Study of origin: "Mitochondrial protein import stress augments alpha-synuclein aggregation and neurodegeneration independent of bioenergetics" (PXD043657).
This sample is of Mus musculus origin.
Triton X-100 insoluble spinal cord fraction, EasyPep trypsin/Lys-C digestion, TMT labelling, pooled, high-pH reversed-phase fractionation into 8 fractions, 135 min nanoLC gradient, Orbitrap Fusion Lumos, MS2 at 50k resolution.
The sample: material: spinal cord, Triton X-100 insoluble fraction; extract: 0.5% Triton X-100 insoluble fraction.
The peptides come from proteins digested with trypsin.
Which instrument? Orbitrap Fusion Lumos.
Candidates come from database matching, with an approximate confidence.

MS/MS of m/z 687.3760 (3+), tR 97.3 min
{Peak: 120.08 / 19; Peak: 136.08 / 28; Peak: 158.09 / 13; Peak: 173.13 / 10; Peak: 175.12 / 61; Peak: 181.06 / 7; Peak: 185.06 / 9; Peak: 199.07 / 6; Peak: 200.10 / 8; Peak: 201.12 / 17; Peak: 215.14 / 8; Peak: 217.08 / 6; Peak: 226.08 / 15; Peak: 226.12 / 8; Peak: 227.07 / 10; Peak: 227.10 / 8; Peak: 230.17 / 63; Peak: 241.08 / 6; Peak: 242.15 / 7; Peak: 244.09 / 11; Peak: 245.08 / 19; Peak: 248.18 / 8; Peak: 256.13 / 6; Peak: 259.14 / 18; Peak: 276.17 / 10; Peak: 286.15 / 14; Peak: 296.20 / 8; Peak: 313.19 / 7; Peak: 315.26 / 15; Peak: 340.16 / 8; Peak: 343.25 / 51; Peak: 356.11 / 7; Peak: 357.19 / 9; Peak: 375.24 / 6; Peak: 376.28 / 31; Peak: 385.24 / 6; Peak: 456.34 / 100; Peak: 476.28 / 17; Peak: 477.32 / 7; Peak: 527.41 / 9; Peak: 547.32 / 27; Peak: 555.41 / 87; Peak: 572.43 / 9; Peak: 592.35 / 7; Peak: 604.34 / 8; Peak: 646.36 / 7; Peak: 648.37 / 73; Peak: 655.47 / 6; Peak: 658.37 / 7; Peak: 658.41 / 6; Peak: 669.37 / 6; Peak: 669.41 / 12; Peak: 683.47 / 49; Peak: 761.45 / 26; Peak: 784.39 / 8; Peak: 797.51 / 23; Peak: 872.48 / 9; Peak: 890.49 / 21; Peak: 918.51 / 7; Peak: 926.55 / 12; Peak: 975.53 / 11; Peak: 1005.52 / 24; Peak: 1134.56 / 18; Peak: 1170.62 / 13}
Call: (tmt)-ILVQNEEDEITATVTR (almost certain, 99%)
Chemical formula: C85[13C]4H151N22[15N]O32 | Monoisotopic mass: 2059.1000 Da | Matched intensity: 73% | From protein: Dedicator of cytokinesis protein 10 (Dock10, Q8BZN6) | Residues: 912-927 | Organism: Mus musculus | Precursor neutral mass: 2059.106 Da
Marked peaks: 175.12 -> y1, 276.17 -> y2, 375.24 -> y3, 476.28 -> y4, 547.32 -> y5, 648.37 -> y6, 761.45 -> y7, 890.49 -> y8, 1005.52 -> y9, 1134.56 -> y10, 343.25 -> b1, 456.34 -> b2, 555.41 -> b3, 683.47 -> b4, 797.51 -> b5, 926.55 -> b6, 1170.62 -> b8, 158.09 -> y1-NH3, 259.14 -> y2-NH3, 872.48 -> y8-H2O, 315.26 -> a1, 527.41 -> a3, 655.47 -> a4, 173.13 -> internal TV-CO, 201.12 -> internal TV, 215.14 -> internal IT, 217.08 -> internal ED-CO, 226.08 -> internal NE-H2O, 227.07 -> internal ED-H2O, 244.09 -> internal NE, 245.08 -> internal ED, 230.17 -> tag ion